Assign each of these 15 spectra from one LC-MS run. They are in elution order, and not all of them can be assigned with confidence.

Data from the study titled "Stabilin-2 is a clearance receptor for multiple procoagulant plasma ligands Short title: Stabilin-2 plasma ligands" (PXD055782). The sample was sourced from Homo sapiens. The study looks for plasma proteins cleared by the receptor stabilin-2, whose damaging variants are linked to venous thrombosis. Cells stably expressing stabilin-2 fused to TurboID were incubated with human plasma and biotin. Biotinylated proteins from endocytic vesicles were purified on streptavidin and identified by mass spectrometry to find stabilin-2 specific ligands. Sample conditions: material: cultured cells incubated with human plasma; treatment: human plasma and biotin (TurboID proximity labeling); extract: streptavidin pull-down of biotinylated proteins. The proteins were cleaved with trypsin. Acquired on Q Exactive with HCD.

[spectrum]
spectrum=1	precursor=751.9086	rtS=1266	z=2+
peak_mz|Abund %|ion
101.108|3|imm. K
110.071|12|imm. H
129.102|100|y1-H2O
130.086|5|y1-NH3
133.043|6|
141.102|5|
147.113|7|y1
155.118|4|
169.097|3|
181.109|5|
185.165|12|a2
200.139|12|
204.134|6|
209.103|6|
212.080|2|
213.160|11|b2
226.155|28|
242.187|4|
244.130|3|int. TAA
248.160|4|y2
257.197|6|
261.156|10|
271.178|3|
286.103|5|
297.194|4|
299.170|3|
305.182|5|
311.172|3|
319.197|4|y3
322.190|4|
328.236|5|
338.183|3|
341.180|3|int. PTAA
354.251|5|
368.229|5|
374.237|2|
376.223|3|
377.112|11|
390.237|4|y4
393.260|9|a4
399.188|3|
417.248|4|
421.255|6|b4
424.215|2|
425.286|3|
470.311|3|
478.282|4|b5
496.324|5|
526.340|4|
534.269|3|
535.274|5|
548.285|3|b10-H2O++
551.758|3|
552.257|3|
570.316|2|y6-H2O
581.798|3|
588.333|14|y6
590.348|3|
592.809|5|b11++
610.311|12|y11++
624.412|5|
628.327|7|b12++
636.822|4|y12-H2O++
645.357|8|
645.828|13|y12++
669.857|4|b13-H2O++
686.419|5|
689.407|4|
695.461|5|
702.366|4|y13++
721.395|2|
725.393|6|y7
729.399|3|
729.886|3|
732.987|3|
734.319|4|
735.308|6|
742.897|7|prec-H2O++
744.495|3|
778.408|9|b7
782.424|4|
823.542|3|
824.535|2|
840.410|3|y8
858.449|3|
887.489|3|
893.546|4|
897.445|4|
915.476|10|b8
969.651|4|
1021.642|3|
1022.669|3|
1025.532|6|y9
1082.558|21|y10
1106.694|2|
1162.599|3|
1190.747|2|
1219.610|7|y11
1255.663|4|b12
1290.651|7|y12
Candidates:
  VIAHGK[Carbamidomethyl]DHPTAATK (confidence 0.35)
  VIAHGKDH[Carbamidomethyl]PTAATK (confidence 0.25)
  VIAHGKD[Carbamidomethyl]HPTAATK (confidence 0.10)
These differ only in where the modification sits.

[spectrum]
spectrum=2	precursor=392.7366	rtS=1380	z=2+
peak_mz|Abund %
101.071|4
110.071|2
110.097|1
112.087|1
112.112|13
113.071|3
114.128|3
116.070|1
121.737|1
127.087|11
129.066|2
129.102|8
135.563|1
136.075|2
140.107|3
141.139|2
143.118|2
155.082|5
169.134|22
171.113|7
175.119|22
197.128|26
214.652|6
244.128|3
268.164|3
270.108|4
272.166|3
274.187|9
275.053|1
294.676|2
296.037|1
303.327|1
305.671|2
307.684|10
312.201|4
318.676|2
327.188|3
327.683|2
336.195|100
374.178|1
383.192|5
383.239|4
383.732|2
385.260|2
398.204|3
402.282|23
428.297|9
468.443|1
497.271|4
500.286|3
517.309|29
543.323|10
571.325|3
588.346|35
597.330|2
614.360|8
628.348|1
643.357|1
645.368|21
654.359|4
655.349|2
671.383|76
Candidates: none found

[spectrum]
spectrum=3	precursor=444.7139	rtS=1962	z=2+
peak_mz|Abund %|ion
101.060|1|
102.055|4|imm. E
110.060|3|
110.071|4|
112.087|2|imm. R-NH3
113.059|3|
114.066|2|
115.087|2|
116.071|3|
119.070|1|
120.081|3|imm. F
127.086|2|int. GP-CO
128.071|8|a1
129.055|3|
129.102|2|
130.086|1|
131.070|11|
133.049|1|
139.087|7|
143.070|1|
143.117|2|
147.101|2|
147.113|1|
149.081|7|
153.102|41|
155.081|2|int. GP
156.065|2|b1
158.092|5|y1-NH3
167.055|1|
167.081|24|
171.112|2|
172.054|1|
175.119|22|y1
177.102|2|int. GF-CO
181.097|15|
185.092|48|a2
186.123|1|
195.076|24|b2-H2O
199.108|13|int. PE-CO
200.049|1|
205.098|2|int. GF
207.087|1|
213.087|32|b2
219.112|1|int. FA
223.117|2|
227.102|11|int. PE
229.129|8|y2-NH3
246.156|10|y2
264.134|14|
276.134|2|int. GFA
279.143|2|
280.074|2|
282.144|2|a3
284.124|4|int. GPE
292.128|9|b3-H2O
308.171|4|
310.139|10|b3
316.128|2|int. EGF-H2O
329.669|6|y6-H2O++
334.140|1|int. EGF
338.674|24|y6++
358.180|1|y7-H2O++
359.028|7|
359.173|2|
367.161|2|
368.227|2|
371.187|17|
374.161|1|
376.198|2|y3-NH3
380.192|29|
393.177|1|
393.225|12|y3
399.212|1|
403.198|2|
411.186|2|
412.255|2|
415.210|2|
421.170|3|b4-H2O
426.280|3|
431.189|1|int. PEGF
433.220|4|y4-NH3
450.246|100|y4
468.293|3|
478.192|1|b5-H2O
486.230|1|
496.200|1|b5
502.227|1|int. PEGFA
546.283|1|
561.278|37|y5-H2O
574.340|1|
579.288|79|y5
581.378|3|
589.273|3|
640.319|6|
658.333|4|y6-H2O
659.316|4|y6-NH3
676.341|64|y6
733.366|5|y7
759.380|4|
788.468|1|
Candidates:
  [Delta:H(2)C(2)]-EGPEGFAR (confidence 0.80)

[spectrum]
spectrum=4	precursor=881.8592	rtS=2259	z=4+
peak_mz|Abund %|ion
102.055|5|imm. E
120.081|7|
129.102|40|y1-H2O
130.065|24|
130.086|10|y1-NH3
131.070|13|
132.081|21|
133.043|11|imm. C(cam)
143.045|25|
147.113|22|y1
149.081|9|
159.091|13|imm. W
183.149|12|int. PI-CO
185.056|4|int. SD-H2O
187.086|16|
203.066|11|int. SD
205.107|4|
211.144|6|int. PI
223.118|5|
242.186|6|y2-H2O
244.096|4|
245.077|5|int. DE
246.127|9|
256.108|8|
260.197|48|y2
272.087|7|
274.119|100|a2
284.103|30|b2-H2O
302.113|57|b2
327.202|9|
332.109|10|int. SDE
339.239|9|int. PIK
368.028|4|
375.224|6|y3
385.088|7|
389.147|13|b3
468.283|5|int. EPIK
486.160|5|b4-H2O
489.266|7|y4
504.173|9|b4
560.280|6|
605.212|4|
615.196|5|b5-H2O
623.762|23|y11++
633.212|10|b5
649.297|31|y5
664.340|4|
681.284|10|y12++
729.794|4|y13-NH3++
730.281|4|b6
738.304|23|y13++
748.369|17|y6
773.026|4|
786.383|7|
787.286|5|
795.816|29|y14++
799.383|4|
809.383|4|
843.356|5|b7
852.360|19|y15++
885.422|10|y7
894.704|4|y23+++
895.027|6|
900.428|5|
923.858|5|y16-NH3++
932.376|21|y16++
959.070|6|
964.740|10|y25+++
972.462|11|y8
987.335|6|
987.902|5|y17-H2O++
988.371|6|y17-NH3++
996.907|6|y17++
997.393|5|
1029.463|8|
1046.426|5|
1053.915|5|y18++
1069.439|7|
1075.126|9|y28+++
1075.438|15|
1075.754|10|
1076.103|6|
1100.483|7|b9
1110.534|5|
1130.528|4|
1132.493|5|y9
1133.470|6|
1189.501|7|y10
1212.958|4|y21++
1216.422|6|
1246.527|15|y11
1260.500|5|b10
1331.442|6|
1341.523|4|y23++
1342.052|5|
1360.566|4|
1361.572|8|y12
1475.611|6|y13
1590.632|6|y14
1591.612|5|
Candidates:
  DWSDEPIKEC[Carbamidomethyl]GTNEC[Carbamidomethyl]LDNN[Deamidated]GGC[Carbamidomethyl]SHVC[Carbamidomethyl]NDLK (confidence 0.95)

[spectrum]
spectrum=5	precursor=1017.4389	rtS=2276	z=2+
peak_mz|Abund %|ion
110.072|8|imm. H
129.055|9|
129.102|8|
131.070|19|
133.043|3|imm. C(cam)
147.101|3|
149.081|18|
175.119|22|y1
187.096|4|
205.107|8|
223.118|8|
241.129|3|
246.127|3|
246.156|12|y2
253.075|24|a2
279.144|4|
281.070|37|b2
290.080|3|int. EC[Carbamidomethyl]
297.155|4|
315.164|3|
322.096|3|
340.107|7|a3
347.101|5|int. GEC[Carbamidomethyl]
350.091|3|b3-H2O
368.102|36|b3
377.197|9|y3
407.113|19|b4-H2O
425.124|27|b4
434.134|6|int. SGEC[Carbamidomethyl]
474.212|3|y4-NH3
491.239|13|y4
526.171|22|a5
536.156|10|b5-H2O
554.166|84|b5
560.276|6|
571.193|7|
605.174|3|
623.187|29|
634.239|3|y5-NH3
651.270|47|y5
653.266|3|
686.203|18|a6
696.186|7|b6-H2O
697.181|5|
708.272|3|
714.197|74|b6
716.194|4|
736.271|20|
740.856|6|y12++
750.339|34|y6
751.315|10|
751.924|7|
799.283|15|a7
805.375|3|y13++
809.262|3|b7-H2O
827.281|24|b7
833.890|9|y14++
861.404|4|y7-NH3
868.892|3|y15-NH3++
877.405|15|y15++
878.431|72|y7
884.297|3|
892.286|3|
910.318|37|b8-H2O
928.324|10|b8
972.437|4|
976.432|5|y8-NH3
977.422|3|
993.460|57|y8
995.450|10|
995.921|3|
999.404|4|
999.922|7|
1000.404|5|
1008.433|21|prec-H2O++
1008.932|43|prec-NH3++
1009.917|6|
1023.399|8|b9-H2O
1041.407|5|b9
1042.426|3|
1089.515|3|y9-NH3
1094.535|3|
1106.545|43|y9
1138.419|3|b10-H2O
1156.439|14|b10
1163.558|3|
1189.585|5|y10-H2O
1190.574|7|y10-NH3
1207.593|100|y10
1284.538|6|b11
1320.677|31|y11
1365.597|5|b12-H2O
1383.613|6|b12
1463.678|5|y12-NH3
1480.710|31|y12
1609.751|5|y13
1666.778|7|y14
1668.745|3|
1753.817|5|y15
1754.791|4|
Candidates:
  C[Pyro-carbamidomethyl]HSGEC[Carbamidomethyl]ITLDKVC[Carbamidomethyl]NMAR (confidence 0.75)

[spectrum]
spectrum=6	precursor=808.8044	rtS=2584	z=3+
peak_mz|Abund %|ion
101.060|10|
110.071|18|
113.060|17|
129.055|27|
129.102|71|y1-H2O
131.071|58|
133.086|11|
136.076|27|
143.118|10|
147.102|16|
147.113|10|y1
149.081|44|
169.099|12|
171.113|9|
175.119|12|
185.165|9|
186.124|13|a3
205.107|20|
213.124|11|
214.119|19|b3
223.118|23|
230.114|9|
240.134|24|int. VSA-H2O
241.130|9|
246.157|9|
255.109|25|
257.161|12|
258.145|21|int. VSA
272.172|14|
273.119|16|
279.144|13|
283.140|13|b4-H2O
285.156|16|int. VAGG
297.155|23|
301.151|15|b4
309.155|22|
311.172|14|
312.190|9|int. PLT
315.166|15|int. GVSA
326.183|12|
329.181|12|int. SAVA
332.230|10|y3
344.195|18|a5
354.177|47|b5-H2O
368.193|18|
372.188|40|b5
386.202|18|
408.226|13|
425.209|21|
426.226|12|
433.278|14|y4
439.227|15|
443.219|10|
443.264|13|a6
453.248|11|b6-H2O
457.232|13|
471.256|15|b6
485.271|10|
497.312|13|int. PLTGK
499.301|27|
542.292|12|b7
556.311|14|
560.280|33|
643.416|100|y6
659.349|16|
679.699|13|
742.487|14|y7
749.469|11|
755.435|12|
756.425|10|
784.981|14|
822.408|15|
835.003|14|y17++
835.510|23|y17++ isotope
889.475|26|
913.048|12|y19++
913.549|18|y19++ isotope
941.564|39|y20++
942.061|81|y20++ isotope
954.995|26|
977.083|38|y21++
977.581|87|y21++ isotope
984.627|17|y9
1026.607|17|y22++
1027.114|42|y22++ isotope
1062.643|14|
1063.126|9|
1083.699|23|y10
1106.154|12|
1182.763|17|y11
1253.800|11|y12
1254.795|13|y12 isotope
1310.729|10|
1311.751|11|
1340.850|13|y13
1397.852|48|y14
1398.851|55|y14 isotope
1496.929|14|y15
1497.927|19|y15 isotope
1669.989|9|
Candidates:
  GGVSAVAGGVTAVGSAVVNKVPLTGKK via the M+1 peak (confidence 0.99)

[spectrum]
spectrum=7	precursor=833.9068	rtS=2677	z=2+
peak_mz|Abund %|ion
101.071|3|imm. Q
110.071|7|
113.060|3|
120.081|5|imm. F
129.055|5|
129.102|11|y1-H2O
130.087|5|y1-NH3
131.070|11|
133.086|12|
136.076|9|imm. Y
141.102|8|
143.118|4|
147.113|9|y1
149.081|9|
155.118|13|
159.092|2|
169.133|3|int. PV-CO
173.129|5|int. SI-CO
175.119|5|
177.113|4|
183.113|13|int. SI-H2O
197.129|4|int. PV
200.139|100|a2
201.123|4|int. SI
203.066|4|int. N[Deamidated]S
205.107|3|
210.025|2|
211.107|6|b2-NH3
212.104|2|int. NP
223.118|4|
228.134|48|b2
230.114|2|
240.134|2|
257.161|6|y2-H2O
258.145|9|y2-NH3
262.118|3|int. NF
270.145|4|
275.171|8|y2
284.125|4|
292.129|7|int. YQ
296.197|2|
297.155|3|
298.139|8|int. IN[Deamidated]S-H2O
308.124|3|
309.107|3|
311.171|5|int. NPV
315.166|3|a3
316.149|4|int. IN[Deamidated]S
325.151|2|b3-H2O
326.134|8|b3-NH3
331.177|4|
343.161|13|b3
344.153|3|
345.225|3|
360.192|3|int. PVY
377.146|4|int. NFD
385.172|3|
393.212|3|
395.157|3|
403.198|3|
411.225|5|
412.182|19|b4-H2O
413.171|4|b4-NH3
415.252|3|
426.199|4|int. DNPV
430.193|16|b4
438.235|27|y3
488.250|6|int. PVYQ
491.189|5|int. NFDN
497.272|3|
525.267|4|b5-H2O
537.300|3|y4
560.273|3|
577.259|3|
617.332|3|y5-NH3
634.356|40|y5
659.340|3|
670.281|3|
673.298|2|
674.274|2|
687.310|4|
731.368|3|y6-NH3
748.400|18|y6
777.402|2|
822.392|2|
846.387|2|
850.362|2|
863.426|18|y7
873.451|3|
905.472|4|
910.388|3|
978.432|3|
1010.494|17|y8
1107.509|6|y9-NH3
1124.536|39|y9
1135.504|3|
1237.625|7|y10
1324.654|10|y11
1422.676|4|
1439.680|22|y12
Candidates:
  NIN[Deamidated]SINFDNPVYQK (confidence 0.99)

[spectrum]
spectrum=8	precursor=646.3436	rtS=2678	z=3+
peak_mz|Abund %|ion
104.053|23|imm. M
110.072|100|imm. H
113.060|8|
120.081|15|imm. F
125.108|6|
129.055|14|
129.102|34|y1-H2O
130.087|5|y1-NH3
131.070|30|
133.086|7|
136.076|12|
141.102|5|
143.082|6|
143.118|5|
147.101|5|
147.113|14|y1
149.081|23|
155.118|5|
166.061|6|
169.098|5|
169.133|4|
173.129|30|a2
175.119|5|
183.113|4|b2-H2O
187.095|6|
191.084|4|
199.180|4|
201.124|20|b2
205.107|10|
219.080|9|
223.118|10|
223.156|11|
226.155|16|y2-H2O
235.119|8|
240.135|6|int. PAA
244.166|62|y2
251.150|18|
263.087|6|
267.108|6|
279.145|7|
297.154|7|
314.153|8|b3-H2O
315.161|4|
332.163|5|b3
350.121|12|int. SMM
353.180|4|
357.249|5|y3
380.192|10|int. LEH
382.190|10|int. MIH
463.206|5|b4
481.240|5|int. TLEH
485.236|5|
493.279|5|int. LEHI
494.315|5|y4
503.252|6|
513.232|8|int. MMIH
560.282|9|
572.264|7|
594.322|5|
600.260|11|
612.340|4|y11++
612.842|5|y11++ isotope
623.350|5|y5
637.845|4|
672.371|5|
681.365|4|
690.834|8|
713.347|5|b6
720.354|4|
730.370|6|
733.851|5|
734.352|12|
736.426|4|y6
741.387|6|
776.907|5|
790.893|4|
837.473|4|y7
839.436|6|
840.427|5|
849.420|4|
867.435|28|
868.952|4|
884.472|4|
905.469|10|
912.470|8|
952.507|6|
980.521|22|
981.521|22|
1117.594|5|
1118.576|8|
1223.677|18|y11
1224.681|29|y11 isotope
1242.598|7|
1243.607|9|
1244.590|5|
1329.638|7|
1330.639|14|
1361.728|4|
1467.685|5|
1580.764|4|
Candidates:
  LSMMIHPAAFTLEHIPK via the M+1 peak (confidence 0.99)

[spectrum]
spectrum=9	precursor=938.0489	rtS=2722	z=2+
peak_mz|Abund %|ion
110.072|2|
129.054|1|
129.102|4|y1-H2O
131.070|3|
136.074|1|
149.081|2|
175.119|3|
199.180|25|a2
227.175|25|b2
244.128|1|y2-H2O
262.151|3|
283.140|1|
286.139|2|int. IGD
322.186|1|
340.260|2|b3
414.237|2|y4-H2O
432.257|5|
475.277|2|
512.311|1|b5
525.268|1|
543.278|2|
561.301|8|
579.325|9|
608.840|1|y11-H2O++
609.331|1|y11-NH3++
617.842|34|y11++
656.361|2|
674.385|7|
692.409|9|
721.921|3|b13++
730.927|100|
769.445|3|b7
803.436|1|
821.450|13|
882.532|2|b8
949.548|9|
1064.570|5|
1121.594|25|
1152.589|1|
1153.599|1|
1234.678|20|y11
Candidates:
  LIIGDKEIFGISRGIDK via the M+1 peak (confidence 0.75)

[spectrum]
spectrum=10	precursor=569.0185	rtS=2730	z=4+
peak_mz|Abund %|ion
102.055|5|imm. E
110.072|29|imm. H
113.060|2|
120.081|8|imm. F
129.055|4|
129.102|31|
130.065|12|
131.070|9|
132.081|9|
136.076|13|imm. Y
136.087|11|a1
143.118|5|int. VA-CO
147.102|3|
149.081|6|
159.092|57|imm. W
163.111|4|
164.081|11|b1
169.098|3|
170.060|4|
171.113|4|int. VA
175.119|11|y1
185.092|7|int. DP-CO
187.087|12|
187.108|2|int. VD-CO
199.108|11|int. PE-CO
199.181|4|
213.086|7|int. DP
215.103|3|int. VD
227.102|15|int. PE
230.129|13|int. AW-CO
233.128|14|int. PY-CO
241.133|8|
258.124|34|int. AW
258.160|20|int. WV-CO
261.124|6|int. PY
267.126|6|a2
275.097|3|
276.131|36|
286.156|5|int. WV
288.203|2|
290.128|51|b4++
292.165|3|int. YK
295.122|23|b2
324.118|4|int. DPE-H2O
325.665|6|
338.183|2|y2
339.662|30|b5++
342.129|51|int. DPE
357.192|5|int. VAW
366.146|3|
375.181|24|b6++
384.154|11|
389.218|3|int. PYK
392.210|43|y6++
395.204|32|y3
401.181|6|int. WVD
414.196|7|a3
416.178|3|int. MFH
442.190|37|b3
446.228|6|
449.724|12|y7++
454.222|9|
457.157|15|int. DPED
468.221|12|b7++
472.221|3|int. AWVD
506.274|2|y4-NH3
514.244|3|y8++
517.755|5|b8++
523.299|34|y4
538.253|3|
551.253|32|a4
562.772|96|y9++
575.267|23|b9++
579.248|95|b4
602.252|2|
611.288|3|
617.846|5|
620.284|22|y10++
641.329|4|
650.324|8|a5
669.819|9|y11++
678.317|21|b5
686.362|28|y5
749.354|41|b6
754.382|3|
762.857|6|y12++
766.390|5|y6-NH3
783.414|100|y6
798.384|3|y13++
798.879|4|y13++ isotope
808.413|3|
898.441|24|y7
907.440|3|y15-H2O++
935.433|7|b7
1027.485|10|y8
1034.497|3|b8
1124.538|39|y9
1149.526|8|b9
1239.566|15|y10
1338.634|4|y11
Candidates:
  [Delta:H(2)C(2)]-HMFHVAWVDPEDPYKGYR (confidence 0.85)

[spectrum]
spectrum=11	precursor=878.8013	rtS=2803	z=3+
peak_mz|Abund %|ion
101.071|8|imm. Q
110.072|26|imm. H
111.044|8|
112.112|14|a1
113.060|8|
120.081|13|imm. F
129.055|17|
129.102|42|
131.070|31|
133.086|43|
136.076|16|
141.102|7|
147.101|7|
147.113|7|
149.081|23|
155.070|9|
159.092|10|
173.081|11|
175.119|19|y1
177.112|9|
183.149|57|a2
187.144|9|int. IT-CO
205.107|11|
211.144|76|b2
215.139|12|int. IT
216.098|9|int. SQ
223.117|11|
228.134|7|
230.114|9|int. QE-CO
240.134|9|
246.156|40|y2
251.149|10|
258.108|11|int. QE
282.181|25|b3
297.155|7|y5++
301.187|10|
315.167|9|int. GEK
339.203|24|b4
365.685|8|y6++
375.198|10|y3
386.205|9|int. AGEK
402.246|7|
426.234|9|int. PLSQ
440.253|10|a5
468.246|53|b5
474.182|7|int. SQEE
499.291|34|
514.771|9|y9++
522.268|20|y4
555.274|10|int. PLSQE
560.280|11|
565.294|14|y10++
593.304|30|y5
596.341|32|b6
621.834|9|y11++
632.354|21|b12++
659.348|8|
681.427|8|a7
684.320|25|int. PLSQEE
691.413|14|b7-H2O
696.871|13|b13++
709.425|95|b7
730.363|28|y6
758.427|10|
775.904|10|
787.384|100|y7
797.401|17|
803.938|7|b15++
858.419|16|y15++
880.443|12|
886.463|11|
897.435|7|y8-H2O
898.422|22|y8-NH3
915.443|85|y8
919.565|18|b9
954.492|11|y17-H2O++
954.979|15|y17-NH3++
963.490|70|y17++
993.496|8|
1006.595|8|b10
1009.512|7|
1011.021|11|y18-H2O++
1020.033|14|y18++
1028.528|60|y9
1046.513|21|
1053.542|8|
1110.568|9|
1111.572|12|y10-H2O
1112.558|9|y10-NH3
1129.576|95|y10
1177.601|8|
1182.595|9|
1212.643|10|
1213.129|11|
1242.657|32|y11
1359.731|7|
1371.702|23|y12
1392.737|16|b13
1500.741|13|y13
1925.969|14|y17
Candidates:
  [Delta:H(2)C(2)]-IAAGEKIPLSQEEITLQGHAFEAR (confidence 0.90)

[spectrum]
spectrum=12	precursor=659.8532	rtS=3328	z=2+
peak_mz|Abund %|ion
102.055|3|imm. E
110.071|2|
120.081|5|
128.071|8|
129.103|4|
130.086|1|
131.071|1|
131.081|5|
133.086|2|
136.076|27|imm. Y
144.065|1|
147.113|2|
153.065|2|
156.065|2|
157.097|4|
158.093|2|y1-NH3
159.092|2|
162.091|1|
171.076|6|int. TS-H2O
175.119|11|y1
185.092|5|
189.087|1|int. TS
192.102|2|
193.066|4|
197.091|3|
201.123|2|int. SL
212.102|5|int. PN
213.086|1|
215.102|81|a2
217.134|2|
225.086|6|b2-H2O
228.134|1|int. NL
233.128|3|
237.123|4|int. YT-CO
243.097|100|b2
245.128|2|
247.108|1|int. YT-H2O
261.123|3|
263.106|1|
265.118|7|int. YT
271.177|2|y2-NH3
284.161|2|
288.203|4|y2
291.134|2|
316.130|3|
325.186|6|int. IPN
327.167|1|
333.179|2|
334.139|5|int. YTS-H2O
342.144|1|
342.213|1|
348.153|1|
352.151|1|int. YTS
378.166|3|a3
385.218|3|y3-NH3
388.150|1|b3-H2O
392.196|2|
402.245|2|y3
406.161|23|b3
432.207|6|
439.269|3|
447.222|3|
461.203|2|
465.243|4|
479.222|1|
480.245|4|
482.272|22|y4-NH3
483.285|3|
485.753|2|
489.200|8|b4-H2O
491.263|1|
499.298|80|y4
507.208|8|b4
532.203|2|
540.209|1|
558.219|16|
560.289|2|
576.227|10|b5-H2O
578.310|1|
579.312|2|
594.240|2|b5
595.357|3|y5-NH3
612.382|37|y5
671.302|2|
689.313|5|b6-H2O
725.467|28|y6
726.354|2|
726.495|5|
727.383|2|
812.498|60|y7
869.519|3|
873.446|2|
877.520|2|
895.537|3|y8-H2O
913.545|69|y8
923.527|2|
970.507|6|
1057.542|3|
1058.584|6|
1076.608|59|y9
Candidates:
  [Delta:H(2)C(2)]-SEYTSLIPNLR (confidence 0.85)

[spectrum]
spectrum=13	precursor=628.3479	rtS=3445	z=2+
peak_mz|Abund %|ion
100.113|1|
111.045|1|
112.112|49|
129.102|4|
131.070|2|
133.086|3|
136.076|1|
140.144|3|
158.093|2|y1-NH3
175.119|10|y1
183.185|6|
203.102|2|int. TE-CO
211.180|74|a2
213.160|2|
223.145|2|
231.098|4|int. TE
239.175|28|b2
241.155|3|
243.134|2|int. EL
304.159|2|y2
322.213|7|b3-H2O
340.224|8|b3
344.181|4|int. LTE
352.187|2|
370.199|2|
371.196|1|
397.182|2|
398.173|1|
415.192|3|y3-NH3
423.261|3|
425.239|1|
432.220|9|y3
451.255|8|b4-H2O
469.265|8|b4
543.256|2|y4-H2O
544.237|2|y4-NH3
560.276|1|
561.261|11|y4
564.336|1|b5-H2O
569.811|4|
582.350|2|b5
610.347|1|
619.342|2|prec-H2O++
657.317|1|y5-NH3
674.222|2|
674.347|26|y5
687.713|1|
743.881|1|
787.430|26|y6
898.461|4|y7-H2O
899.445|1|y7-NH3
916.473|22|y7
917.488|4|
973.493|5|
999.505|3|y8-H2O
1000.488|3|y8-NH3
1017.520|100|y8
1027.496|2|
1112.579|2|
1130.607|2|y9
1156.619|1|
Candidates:
  [Delta:H(2)C(2)]-VLTELLEQER (confidence 0.80)

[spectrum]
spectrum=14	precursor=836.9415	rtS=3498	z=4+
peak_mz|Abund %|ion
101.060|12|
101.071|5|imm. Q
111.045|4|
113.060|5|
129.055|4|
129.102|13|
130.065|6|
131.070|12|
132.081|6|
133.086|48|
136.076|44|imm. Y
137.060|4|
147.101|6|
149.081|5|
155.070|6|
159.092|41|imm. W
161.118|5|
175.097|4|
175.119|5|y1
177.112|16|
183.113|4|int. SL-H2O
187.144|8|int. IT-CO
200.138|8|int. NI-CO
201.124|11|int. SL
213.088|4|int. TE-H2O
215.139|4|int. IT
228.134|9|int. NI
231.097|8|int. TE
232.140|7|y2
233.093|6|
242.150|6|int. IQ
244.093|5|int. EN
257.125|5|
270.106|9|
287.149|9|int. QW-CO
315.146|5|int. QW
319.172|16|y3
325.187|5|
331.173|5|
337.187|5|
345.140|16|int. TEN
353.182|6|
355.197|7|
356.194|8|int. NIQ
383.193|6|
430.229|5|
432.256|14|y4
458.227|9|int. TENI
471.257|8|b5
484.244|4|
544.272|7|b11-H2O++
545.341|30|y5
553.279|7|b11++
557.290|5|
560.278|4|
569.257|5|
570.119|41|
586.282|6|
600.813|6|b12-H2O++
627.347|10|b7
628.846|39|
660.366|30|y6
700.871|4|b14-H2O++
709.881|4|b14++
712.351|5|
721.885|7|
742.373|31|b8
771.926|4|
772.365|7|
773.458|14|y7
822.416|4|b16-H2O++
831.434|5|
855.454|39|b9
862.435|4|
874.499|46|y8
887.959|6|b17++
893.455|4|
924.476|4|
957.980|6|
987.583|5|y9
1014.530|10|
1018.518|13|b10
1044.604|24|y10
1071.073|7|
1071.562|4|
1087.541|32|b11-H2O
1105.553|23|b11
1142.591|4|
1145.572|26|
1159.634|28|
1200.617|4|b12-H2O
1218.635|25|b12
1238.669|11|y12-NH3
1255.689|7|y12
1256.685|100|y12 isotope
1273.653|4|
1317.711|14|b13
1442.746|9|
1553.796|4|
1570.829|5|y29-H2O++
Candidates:
  KGGLN[Deamidated]GVDIYSLVTENIQWPNGITLDLLSGR via the M+1 peak (confidence 0.90)

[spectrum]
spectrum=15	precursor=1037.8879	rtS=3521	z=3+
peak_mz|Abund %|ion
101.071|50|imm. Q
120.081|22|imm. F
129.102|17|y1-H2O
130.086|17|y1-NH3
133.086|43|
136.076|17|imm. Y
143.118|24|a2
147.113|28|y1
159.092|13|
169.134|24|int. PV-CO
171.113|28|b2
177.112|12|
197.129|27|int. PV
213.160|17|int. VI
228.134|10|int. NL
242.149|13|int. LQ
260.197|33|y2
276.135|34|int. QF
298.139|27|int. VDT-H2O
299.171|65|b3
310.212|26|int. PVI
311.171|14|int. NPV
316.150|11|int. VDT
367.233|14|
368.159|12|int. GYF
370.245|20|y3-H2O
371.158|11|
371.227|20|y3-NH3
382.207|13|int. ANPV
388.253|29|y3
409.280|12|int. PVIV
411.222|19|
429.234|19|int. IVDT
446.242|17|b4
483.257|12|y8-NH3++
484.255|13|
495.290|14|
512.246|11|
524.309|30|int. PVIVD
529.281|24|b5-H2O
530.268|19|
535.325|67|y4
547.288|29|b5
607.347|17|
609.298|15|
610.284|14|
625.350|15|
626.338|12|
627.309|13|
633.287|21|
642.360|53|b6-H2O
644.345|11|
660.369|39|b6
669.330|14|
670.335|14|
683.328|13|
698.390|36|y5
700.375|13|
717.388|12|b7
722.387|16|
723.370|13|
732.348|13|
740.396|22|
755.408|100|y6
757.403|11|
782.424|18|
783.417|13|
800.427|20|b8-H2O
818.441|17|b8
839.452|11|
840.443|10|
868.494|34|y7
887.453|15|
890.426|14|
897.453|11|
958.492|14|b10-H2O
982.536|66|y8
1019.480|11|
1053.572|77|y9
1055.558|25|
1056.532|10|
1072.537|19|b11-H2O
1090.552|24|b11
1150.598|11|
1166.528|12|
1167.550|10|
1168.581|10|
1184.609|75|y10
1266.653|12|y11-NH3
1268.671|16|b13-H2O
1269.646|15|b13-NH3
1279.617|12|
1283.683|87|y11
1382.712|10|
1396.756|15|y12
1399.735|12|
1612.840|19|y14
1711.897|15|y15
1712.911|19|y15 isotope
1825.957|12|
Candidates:
  GLQFTLGTSANPVIVDTIVMANLGYFQLK via the M+1 peak (confidence 0.99)